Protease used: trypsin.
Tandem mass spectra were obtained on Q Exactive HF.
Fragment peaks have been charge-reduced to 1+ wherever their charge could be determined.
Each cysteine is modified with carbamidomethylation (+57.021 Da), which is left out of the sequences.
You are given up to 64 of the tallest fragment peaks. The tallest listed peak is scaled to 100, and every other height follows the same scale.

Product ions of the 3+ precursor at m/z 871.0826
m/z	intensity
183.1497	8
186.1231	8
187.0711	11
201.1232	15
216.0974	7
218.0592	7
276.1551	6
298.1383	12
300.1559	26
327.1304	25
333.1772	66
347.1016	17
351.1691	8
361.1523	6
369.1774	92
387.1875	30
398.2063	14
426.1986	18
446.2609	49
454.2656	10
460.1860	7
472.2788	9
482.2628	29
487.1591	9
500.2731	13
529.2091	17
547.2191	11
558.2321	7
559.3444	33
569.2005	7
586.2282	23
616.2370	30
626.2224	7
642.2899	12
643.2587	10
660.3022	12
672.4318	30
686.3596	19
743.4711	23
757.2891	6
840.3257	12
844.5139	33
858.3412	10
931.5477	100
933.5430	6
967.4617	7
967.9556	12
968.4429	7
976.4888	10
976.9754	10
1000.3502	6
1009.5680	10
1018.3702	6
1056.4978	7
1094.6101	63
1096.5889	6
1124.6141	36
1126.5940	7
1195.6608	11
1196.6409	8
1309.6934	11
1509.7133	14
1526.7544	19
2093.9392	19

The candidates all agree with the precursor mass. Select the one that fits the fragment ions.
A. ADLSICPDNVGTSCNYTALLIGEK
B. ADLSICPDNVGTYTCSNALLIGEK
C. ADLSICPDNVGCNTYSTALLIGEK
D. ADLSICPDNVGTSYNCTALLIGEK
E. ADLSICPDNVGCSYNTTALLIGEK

C, that is, ADLSICPDNVGCNTYSTALLIGEK. Matched b and y fragment ions: 15 for A, 14 for B, 19 for C, 15 for D and 16 for E.

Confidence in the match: 0.99
Ion assignments: 931.55 [y9], 369.18 [b4-H2O], 333.18 [y3], 1094.61 [y10], 446.26 [y4], 559.34 [y5], 844.51 [y8], 672.43 [y6], 387.19 [b4], 482.26 [b5-H2O], 300.16 [b3], 327.13 [int. PDN], 743.47 [y7], 1526.75 [y14], 2093.94 [y19-H2O], 426.20 [int. PDNV], 201.12 [int. LS], 1509.71 [y14-NH3], 500.27 [b5], 642.29 [b6-H2O], 967.96 [y18-NH3^2+], 660.30 [b6], 187.07 [b2], 1195.66 [y11], 1309.69 [y12], 976.49 [y18^2+], 487.16 [int. CPDN], 472.28 [a5], 1056.50 [y19^2+], 967.46 [y18-H2O^2+], 218.06 [int. GC], 216.10 [int. NT], 361.15 [int. SIC], 276.16 [y2]